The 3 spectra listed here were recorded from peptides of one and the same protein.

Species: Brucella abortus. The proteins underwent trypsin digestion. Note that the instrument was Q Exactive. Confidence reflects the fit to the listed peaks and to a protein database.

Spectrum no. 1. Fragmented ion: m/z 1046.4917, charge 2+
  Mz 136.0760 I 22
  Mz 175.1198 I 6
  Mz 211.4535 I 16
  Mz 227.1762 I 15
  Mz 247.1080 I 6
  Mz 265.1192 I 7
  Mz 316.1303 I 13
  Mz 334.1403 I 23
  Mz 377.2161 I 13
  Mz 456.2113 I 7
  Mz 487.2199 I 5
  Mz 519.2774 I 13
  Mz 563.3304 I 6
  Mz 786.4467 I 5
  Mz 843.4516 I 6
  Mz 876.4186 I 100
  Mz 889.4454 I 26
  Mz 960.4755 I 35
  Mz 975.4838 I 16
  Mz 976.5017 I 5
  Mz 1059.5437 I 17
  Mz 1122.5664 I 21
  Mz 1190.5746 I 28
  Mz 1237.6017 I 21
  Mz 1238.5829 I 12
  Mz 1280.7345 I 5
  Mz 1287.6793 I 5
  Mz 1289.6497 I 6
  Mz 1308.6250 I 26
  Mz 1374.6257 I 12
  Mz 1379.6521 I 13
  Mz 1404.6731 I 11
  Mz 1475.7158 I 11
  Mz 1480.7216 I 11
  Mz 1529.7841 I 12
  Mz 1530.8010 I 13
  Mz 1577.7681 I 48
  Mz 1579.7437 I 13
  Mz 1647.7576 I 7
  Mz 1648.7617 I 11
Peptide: YTSYPTAADFVPVGMDTTR
Certainty: very strong, 99%
Fragment ions: 876.42 = y8; 1577.77 = y15; 1308.63 = y12; 334.14 = b3-H2O; 136.08 = Imm-Y; 1237.60 = y11; 1122.57 = y10; 975.48 = y9; 1379.65 = y13; 377.22 = y3; 1480.72 = y14; 265.12 = b2; 456.21 = internal PTAAD; 247.11 = b2-H2O; 175.12 = y1
Looks chimeric with: LIAFGDADVMVAGGTESPVSR, 2+, precursor 1046.53. Ions: 227.18 = b2; 889.45 = y9; 960.48 = y10; 1059.54 = y11; 1289.65 = y13; 1475.72 = y15

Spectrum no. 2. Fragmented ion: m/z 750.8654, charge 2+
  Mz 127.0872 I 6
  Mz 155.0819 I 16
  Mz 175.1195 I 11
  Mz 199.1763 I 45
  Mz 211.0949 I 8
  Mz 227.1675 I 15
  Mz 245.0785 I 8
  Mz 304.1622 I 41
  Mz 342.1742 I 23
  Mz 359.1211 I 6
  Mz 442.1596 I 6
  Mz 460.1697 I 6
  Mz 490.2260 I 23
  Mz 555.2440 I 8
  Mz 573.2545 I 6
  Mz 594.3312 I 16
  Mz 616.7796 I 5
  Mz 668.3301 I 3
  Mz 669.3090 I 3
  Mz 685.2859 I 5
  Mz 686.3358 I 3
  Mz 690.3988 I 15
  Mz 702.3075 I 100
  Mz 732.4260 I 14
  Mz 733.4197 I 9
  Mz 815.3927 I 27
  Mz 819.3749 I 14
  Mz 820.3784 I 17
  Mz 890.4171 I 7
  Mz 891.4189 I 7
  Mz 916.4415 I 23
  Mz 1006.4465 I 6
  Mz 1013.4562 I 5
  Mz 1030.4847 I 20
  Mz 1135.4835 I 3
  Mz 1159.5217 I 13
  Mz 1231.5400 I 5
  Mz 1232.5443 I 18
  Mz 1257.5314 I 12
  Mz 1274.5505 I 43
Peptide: LIDENTLPDADER
Certainty: very strong, 99%
Fragment ions: 702.31 = y6; 1274.55 = y11; 304.16 = y2; 815.39 = y7; 916.44 = y8; 490.23 = y4; 1030.48 = y9; 1159.52 = y10; 1257.53 = y11-NH3; 175.12 = y1; 245.08 = internal DE; 359.12 = internal DEN; 460.17 = internal DENT; 1013.46 = y9-NH3; 685.29 = y6-NH3; 669.31 = b6-NH3; 668.33 = b6-H2O; 686.34 = b6

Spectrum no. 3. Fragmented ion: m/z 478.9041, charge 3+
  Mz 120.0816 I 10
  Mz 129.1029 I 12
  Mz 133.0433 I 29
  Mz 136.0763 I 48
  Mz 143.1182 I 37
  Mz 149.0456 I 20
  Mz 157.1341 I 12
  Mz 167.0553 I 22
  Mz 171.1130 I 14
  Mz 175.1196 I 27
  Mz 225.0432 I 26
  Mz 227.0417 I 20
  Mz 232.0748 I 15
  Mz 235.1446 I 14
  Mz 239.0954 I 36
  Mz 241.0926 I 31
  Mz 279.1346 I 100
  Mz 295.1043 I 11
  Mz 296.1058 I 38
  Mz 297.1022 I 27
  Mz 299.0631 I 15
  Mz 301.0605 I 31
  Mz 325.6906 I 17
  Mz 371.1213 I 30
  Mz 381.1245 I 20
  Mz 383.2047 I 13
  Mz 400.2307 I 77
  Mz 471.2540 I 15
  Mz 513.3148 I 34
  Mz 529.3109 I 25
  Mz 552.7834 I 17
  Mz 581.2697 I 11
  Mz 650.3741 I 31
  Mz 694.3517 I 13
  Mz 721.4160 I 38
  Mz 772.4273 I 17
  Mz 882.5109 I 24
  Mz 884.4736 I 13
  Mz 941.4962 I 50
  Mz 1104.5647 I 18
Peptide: VAC[+57.0215]YGYAHLPQR
Certainty: very strong, 99%
Fragment ions: 400.23 = y3; 941.50 = y8; 136.08 = Imm-Y; 721.42 = y6; 143.12 = a2; 513.31 = y4; 650.37 = y5; 133.04 = Imm-C(cam); 175.12 = y1; 381.12 = internal C[+57.0215]YG; 1104.56 = y9; 325.69 = y5^2; 552.78 = y9^2; 471.25 = y8^2; 232.07 = internal AC[+57.0215]; 171.11 = b2; 383.20 = y3-NH3; 884.47 = y7

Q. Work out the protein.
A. Coproporphyrinogen-III oxidase (hemN-1, Q57E87).

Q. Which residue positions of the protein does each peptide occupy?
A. YTSYPTAADFVPVGMDTTR (17-35), VACYGYAHLPQR (232-243), LIDENTLPDADER (249-261).

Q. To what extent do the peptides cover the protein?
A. 44 out of 444 residues (10%).